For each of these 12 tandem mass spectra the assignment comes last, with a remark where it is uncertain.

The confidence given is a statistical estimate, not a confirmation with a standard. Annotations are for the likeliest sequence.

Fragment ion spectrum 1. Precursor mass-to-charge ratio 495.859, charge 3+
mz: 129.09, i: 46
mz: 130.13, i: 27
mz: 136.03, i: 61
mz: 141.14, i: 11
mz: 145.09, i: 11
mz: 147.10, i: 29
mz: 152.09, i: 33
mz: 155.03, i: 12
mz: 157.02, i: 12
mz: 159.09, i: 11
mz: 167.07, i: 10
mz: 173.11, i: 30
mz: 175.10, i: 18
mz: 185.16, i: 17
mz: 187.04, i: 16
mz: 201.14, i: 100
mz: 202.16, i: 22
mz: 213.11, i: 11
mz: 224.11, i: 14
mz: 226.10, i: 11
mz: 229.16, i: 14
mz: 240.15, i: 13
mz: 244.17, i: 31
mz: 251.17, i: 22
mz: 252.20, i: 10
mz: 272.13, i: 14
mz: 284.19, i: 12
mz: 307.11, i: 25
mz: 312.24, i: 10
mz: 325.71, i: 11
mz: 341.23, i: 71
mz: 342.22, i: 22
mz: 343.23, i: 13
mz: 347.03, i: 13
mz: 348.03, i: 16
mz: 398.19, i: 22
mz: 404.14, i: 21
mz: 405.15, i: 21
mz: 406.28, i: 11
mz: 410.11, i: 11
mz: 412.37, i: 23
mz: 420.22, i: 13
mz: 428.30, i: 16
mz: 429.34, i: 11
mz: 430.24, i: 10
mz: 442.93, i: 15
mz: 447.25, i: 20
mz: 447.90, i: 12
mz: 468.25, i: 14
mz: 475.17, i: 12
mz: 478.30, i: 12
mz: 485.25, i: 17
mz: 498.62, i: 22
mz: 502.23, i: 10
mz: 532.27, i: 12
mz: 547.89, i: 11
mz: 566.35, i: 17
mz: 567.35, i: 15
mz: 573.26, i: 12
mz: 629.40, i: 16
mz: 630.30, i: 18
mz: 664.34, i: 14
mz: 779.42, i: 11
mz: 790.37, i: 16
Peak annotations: 147.10 (y1), 244.17 (y2), 341.23 (y3), 428.30 (y4), 485.25 (y5), 629.40 (y7), 129.09 (y1-H2O), 167.07 (b2-H3PO4), 224.11 (b3-H3PO4), 405.15 (b4-H3PO4), 502.23 (b5-H3PO4)
Potential peptides:
1. S(+79.97)PGT(+79.97)PAGEGSGSPPK: very high, 98%

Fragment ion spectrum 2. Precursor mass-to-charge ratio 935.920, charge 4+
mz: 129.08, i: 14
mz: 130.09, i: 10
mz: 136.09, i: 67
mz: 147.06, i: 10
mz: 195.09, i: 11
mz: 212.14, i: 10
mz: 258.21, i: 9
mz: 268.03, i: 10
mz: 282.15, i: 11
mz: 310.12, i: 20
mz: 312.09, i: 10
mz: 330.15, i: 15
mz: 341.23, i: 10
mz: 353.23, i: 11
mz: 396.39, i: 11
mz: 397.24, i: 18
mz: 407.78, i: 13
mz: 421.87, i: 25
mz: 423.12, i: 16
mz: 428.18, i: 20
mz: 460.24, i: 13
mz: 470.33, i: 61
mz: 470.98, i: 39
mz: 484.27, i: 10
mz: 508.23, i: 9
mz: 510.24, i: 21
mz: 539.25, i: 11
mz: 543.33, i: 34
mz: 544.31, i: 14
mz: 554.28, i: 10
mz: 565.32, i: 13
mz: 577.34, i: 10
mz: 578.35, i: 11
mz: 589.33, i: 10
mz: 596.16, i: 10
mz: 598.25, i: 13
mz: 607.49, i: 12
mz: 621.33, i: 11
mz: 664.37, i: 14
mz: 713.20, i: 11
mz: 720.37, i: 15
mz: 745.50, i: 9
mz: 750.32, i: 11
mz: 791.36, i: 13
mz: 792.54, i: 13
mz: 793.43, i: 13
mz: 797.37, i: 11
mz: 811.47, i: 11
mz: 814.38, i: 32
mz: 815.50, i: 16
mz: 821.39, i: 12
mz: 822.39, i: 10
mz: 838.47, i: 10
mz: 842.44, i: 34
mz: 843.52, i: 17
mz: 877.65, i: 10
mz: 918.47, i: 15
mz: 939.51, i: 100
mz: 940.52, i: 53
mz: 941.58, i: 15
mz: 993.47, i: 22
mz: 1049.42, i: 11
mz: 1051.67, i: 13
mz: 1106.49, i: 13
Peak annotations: none made
Potential peptides: unassigned

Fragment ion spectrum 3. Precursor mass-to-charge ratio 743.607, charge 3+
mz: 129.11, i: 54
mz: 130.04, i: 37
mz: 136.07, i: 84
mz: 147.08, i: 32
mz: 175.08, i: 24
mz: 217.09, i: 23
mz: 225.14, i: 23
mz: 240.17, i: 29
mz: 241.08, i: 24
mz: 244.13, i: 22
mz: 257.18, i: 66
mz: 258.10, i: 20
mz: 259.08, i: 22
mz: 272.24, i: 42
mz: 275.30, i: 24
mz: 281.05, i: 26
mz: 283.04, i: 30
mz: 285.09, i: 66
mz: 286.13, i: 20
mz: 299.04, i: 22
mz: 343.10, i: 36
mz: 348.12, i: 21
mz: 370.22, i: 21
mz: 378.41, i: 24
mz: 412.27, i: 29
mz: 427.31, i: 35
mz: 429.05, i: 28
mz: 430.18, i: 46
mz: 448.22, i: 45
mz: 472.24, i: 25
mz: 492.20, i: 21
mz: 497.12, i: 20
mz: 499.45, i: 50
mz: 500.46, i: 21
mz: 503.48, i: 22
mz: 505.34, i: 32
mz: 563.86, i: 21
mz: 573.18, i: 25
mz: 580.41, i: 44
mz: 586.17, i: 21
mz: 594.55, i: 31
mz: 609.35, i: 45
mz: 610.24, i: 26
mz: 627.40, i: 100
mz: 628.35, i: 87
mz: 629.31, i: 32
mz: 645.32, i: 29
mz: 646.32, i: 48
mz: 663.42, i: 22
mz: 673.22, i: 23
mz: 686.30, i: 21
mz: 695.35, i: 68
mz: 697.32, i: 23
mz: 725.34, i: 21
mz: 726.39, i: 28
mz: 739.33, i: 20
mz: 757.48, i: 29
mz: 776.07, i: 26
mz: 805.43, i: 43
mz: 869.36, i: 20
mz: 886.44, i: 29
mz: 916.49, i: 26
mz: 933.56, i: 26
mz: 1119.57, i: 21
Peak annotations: 147.08 (y1), 275.30 (y2), 412.27 (y3), 499.45 (y4), 628.35 (y5), 757.48 (y6), 886.44 (y7), 573.18 (y9^2+), 594.55 (y14^3+), 285.09 (b2), 448.22 (b3), 129.11 (y1-H2O), 739.33 (y6-H2O), 869.36 (y7-NH3), 563.86 (y9-H2O^2+), 430.18 (b3-H2O), 259.08 (b4-H3PO4^2+), 663.42 (b10-H2O^2+), 257.18 (a2 or y2-H2O), 136.07 (imm. Y), 500.46 (y4 13C), 629.31 (y5 13C)
Potential peptides:
1. HFYS(+79.97)SSES(+79.97)EEEEESHKK: very low, 30%
2. HFYS(+79.97)S(+79.97)SESEEEEESHKK: very low, 30%
3. HFYS(+79.97)SS(+79.97)ESEEEEESHKK: very low, 25%
Same sequence; the site is what is uncertain.

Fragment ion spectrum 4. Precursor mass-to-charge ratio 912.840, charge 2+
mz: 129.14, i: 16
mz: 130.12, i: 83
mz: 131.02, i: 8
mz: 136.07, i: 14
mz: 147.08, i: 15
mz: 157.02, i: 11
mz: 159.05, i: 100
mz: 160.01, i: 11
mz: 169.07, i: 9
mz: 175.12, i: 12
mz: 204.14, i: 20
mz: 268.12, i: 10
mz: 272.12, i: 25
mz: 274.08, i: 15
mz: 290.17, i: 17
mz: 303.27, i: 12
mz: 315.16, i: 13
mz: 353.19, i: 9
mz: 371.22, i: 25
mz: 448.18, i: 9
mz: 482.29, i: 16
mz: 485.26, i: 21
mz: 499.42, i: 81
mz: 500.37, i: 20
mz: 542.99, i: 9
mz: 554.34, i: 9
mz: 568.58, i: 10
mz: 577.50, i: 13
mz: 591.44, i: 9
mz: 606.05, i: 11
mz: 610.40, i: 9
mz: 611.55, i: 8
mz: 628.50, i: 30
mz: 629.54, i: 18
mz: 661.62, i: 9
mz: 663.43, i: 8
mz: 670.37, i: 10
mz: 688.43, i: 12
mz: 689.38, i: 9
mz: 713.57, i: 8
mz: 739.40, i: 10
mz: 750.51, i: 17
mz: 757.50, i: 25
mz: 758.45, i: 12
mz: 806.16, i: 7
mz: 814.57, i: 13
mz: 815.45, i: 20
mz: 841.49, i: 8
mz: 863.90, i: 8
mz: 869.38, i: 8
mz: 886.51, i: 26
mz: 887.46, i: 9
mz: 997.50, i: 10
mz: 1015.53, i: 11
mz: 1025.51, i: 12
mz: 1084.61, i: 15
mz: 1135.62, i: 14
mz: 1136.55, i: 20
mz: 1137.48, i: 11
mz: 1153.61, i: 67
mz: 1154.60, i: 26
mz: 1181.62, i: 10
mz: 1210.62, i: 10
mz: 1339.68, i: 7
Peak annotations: 303.27 (y2), 499.42 (y4), 628.50 (y5), 757.50 (y6), 886.51 (y7), 1015.53 (y8), 175.12 (b2), 290.17 (b3), 129.14 (y1-H2O), 130.12 (y1-NH3), 610.40 (y5-H2O), 1084.61 (y9-H3PO4), 542.99 (y9-H3PO4^2+), 272.12 (b3-H2O), 841.49 (b7-H3PO4), 448.18 (a4), 147.08 (y1 or a2), 863.90 (p-H3PO4^2+), 159.05 (imm. W), 500.37 (y4 13C), 758.45 (y6 13C), 887.46 (y7 13C)
Potential peptides:
1. SSDWS(+79.97)S(+79.97)EEEEPVRK: high, 95%

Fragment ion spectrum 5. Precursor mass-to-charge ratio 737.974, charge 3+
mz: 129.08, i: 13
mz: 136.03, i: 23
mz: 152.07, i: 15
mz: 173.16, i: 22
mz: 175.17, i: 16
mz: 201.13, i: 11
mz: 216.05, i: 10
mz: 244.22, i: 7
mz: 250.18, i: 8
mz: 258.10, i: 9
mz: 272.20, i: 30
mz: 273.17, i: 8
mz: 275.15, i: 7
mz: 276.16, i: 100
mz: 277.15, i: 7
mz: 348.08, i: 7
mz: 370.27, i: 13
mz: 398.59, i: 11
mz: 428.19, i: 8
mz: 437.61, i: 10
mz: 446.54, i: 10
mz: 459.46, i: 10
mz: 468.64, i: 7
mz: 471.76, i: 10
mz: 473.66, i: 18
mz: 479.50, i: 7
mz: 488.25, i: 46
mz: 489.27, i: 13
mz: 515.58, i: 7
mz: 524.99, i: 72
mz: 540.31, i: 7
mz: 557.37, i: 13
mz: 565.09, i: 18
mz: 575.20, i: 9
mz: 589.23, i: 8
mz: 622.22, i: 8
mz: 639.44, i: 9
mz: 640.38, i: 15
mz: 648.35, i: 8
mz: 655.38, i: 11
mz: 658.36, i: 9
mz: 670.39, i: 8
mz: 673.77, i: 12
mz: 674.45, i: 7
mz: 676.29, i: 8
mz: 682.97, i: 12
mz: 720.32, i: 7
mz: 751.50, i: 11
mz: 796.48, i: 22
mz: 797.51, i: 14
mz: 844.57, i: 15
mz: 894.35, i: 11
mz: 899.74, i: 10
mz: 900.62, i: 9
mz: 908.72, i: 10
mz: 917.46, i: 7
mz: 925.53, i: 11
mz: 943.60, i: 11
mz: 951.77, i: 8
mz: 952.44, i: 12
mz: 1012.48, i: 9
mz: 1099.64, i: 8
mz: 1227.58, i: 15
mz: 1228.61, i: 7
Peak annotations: 175.17 (y1), 276.16 (y2), 488.25 (y4), 655.38 (y5), 648.35 (y11^2+), 201.13 (b2), 917.46 (b9), 459.46 (b9^2+), 557.37 (y5-H3PO4), 670.39 (y6-H3PO4), 894.35 (y8-H3PO4), 673.77 (b14-H3PO4^2+), 173.16 (a2), 258.10 (y2-H2O or b5^2+), 639.44 (b13^2+ or y11-H2O^2+), 489.27 (y4 13C)
Potential peptides:
1. LSQSVHHGASSEGS(+79.97)LS(+79.97)PDTR: moderate, 70%
2. LSQSVHHGASS(+79.97)EGSLS(+79.97)PDTR: very low, 15%
3. LSQSVHHGAS(+79.97)SEGSLS(+79.97)PDTR: very low, 10%
Same sequence; the site is what is uncertain.

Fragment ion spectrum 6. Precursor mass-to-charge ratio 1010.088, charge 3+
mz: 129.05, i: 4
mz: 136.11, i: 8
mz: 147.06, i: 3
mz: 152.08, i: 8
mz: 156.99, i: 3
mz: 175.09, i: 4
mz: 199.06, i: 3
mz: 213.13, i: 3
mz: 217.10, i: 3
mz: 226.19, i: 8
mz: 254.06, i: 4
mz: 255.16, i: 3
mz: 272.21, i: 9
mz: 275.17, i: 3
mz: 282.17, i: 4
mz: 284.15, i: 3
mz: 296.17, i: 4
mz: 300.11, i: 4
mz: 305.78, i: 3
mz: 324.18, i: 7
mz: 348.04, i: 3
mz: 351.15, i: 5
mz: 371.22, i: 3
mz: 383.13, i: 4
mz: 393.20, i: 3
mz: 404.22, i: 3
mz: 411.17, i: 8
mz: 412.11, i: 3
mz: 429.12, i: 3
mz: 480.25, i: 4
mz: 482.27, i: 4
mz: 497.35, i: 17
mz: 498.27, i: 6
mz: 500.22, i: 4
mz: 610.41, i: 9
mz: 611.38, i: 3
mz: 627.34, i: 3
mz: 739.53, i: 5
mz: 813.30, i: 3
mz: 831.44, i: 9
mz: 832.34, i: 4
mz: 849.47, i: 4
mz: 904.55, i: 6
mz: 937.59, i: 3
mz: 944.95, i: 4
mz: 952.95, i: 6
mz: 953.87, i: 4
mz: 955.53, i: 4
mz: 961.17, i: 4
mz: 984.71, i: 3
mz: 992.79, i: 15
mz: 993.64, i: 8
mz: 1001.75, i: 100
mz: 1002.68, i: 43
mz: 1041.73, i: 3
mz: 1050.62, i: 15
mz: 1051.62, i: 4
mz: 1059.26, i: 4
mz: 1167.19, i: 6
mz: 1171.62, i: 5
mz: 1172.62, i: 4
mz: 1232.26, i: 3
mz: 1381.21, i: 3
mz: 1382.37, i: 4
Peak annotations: 175.09 (y1), 272.21 (y2), 497.35 (y4), 610.41 (y5), 305.78 (y5^2+), 955.53 (y8), 1171.62 (y10), 1050.62 (y18^2+), 937.59 (y8-H2O), 904.55 (y16-H3PO4^2+), 952.95 (y17-H3PO4^2+), 992.79 (y17-H2O^2+), 1059.26 (y19-H3PO4^2+), 1167.19 (y21-H3PO4^2+), 284.15 (b3-H3PO4), 371.22 (b4-H3PO4), 500.22 (b5-H3PO4), 831.44 (b8-H3PO4), 1001.75 (y18-H3PO4^2+ or y17^2+), 498.27 (y4 13C), 611.38 (y5 13C), 832.34 (b8-H3PO4 13C)
Potential peptides:
1. VS(+79.97)DSESEDPPRPQAS(+79.97)DSESEELPKPR: low, 50%
2. VSDS(+79.97)ESEDPPRPQAS(+79.97)DSESEELPKPR: very low, 35%
3. VSDSES(+79.97)EDPPRPQAS(+79.97)DSESEELPKPR: very low, 10%
Same sequence; the site is what is uncertain.

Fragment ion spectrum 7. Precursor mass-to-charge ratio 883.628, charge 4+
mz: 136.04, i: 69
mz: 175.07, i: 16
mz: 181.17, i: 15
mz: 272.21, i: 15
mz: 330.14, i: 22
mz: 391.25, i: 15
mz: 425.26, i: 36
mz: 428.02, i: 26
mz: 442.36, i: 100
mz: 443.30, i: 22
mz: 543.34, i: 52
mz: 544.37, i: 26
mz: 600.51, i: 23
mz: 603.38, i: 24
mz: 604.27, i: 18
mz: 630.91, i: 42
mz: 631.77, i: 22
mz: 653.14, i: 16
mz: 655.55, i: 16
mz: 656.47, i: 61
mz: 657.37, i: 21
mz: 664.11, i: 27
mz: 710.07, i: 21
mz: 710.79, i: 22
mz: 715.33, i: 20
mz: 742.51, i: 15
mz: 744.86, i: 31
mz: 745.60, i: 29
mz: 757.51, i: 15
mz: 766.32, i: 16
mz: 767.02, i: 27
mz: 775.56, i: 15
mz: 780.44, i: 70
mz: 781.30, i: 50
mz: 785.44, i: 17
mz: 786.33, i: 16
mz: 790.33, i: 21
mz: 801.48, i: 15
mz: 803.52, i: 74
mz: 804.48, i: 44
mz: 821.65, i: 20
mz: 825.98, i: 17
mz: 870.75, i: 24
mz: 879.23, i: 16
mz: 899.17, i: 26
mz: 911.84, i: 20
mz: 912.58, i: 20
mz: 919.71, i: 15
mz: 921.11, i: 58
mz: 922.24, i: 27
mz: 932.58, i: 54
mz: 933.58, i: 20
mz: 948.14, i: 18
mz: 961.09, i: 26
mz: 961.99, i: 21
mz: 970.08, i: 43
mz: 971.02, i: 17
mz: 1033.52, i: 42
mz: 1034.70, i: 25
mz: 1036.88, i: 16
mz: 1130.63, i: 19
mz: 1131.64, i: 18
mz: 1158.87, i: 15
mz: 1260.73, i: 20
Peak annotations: 175.07 (y1), 442.36 (y4), 543.34 (y5), 272.21 (y5^2+), 656.47 (y6), 803.52 (y7), 932.58 (y8), 1033.52 (y9), 1130.63 (y10), 391.25 (b3), 603.38 (b5), 653.14 (b11^2+), 425.26 (y4-NH3), 600.51 (y11-H3PO4^2+), 715.33 (b6-NH3), 744.86 (b13-H3PO4^2+), 780.44 (b14-H3PO4^2+), 970.08 (b17-H3PO4^2+), 443.30 (y4 13C), 544.37 (y5 13C), 657.37 (y6 13C), 804.48 (y7 13C), 933.58 (y8 13C), 1034.70 (y9 13C)
Potential peptides:
1. FSRPDESSQNRDS(+79.97)APTT(+79.97)PTS(+79.97)PTEFLTPGLR: very low, 35%
2. FSRPDES(+79.97)SQNRDSAPTT(+79.97)PTS(+79.97)PTEFLTPGLR: very low, 20%
3. FSRPDESS(+79.97)QNRDSAPTT(+79.97)PTS(+79.97)PTEFLTPGLR: very low, 10%
Same sequence; the site is what is uncertain.

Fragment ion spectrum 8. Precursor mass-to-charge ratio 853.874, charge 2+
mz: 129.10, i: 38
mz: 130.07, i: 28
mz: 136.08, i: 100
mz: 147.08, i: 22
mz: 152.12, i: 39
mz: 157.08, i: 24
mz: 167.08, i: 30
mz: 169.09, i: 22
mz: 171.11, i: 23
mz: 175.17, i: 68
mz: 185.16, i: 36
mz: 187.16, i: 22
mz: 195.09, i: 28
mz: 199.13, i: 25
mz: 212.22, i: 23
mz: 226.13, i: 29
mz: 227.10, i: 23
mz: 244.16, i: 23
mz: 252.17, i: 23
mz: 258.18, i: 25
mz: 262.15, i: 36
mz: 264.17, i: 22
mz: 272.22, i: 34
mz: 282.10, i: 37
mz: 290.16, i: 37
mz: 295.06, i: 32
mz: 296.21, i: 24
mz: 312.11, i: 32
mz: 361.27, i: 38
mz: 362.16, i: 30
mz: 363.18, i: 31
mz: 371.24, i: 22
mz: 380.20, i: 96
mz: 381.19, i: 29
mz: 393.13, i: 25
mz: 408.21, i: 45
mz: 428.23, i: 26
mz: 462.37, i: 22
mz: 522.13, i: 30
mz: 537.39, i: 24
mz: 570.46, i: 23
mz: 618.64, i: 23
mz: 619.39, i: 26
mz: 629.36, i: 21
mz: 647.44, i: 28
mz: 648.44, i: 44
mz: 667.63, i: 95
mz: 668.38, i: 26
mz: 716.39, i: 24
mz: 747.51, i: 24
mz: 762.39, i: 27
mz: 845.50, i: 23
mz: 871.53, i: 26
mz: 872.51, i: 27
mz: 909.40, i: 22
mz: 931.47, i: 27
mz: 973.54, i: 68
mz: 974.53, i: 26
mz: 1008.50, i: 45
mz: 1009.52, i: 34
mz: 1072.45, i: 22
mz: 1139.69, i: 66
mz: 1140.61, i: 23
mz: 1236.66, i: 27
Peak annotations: 175.17 (y1), 262.15 (y2), 462.37 (y4), 648.44 (y5), 747.51 (y6), 973.54 (y8), 157.08 (y1-H2O), 244.16 (y2-H2O), 522.13 (y9-H3PO4^2+), 1139.69 (y10-H3PO4), 1236.66 (y11-H3PO4), 171.11 (b2-H2O), 258.18 (b3-H2O), 667.63 (y12-H3PO4^2+ or y11^2+), 716.39 (b7-H2O or y12^2+), 974.53 (y8 13C)
Potential peptides:
1. STSPPPS(+79.97)PEVWAESR: very high, 98%

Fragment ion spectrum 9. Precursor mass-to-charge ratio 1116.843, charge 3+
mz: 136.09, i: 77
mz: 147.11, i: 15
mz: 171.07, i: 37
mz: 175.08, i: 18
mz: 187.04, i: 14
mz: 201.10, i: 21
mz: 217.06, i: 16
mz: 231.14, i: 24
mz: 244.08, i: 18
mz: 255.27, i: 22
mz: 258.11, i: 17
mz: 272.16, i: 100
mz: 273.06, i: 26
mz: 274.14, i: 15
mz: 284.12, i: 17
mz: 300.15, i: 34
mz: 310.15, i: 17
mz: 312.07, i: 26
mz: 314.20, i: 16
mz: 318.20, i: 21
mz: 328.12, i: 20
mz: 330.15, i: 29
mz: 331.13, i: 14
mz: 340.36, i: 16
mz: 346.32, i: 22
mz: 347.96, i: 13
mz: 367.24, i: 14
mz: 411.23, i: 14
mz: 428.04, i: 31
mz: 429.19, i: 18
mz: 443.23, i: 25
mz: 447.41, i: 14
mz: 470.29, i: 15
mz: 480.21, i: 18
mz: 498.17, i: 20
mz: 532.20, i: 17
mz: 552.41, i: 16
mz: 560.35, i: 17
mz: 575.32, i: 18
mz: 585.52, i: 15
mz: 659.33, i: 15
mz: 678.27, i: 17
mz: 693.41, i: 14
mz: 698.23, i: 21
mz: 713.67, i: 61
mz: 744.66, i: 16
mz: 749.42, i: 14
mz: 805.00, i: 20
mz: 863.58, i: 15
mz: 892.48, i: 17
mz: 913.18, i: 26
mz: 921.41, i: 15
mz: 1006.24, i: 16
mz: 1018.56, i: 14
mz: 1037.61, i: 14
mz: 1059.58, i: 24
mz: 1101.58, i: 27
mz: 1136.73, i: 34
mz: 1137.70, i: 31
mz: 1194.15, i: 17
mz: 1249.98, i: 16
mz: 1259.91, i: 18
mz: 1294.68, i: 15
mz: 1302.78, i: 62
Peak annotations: none made
Potential peptides: none found

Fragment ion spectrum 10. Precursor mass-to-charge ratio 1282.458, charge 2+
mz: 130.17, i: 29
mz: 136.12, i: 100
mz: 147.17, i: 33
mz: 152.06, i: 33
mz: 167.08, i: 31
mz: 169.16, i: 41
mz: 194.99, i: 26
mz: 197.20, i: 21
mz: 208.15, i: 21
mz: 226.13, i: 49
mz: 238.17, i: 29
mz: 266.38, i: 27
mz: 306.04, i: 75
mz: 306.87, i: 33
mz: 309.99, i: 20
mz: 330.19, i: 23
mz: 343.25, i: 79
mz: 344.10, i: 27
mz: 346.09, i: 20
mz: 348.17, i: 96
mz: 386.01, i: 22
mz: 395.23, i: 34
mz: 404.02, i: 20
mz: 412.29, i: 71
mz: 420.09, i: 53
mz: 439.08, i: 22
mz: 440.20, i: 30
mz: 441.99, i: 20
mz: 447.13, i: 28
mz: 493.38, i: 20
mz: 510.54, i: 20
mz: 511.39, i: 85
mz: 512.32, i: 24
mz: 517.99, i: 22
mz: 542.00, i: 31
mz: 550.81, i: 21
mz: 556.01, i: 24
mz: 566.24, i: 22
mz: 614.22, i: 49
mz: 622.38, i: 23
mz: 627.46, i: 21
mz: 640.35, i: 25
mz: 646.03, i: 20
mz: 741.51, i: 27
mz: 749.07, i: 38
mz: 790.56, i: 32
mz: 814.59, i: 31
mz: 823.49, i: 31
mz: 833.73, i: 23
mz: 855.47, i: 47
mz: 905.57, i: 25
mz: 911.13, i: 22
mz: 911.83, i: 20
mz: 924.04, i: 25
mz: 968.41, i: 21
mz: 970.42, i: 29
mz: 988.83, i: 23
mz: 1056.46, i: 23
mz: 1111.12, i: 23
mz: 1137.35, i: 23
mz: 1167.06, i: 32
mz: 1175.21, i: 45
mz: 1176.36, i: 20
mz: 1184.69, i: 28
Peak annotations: none made
Potential peptides: unassigned

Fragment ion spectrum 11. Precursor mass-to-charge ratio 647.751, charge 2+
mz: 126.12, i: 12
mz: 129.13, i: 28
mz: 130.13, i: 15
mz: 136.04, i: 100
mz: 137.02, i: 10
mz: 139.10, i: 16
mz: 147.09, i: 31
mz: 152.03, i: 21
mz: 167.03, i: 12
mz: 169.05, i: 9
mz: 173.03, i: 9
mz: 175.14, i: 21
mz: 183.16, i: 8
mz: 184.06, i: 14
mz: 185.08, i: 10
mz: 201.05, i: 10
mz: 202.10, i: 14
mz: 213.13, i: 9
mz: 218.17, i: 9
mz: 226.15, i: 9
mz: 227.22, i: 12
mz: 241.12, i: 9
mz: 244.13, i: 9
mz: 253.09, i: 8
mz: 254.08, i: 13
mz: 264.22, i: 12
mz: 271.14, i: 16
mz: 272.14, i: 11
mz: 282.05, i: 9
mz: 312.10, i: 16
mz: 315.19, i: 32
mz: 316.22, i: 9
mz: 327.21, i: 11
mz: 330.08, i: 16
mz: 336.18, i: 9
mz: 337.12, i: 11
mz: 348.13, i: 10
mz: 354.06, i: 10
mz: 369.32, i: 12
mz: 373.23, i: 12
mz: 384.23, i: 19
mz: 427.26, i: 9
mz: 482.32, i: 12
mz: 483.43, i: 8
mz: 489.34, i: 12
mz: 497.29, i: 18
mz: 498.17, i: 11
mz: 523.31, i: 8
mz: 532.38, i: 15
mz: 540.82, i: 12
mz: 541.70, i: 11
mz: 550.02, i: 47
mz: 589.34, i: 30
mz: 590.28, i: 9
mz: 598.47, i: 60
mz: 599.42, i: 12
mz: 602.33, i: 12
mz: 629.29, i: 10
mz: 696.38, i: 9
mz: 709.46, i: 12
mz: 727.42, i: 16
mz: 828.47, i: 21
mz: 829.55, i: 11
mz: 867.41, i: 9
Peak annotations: 147.09 (y1), 218.17 (y2), 315.19 (y3), 482.32 (y4), 696.38 (y6), 202.10 (b2), 129.13 (y1-H2O), 384.23 (y4-H3PO4), 497.29 (y5-H3PO4), 727.42 (y7-H3PO4), 828.47 (y8-H3PO4), 184.06 (b2-H2O), 271.14 (b3-H3PO4), 602.33 (b6-H3PO4), 829.55 (y8-H3PO4 13C)
Potential peptides:
1. SNS(+79.97)TETLS(+79.97)PAK: low, 50%
2. S(+79.97)NSTETLS(+79.97)PAK: low, 40%
3. SNST(+79.97)ETLS(+79.97)PAK: very low, 5%
Same sequence; the site is what is uncertain.

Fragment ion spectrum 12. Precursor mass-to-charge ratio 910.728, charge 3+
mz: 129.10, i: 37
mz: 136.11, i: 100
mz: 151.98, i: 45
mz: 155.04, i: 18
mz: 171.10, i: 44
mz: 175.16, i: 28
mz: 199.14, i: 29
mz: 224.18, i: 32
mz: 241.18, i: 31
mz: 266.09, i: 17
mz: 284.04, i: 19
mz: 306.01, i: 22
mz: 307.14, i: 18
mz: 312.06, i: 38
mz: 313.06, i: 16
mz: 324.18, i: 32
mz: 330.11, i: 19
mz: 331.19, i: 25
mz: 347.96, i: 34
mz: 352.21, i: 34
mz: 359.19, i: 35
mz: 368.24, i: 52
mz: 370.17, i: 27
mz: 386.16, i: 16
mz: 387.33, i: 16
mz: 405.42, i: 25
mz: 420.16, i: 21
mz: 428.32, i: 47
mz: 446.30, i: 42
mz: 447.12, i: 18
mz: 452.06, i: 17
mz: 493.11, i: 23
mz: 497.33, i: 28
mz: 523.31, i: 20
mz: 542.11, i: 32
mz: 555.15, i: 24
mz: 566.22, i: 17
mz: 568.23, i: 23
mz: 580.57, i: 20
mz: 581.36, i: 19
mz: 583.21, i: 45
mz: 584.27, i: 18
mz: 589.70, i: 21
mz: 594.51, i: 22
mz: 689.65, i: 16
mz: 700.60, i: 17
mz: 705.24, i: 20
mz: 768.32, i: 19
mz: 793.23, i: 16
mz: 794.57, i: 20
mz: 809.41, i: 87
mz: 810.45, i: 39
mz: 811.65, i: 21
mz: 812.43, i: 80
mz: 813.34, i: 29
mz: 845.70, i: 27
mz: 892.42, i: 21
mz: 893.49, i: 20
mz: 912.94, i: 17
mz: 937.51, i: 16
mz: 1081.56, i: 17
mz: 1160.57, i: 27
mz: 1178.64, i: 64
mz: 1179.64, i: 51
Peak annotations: none made
Potential peptides: unidentified

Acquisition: The analysed material came from Mus musculus. MS used: Orbitrap Fusion Lumos. Expect fragment mass errors of up to 0.5 m/z.